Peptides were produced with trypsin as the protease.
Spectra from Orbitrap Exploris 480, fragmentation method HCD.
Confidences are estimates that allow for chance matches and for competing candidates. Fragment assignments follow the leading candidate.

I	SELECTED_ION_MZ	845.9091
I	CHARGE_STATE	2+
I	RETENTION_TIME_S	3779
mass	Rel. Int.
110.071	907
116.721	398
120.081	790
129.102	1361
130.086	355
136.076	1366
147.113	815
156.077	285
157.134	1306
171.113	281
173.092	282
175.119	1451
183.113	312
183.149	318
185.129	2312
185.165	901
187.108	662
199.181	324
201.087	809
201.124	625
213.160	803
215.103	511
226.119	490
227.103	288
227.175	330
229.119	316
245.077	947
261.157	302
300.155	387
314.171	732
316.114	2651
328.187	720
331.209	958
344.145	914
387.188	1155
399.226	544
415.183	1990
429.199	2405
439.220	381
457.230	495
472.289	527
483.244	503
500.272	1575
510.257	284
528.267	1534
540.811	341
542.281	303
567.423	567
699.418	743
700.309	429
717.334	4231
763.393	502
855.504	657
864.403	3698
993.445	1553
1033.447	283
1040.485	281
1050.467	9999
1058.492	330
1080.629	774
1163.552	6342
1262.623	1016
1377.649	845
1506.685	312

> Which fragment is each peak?
1050.467 is y9; 1163.552 is y10; 717.334 is y6; 864.403 is y7; 316.114 is internal AED; 429.199 is b4; 185.129 is b2; 415.183 is internal AEDV; 500.272 is a5; 993.445 is y8; 528.267 is b5; 175.119 is y1; 157.134 is a2; 1262.623 is y11; 331.209 is y3; 245.077 is internal ED; 344.145 is internal EDV; 185.165 is internal VL-CO; 1377.649 is y12; 201.087 is internal AE; 213.160 is internal VL; 120.081 is immonium F; 314.171 is b3; 328.187 is internal DVL; 187.108 is internal DV-CO; 399.226 is internal VLGE; 215.103 is internal DV; 457.230 is internal EDVL; 700.309 is y6-NH3; 300.155 is internal LGE; 1506.685 is y13; 510.257 is b5-H2O; 1033.447 is y9-NH3; 171.113 is internal LG

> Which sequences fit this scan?
- IAEDVLGEFPC[+57.0215]EGVR [very strong]
Looks chimeric with: TAGQSHFESLIEGTPQGVGGIPISR/3 at m/z 846.77, with 173.092 is b2; 472.289 is y4; 699.418 is y7; 855.504 is y9; 1058.492 is b10